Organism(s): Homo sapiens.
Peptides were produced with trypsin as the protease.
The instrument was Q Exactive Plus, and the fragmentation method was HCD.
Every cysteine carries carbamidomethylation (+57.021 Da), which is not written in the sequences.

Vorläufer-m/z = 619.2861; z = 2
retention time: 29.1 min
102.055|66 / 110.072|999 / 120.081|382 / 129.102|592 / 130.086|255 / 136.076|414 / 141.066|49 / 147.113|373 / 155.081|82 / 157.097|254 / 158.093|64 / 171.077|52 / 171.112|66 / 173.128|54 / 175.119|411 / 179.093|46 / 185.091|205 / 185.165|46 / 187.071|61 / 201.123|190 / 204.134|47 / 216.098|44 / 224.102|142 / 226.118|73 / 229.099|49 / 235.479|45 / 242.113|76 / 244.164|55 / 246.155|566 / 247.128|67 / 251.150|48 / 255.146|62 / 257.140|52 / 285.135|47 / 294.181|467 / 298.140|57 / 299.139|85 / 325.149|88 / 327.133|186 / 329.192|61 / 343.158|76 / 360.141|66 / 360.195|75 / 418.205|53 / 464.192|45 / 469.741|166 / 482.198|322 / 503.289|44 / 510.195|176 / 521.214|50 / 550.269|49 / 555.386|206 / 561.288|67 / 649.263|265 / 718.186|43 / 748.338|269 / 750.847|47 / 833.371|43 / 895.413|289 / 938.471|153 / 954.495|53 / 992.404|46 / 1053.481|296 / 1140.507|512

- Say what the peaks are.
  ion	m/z
y(1) +R	175.119
y(2) +A	246.155
y(4) +CD	521.214
y(5) +Q	649.263
y(6) +V	748.338
y(7) +F	895.413
y(9) +GT	1053.481
y(10) +S	1140.507
b(2) +PS	185.091
b(3) +G	242.113
b(4) +T	343.158
b(9)	992.404
y(1)-NH3	158.093
b(3)-H2O	224.102
b(4)-H2O	325.149
a(2)	157.097
immonium F	120.081

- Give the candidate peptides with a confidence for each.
  * PSGTFVQCDAR	99%

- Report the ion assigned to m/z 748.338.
  m/z 748.338 is y(6): the last 6 residues (VQCDAR), charge 1+.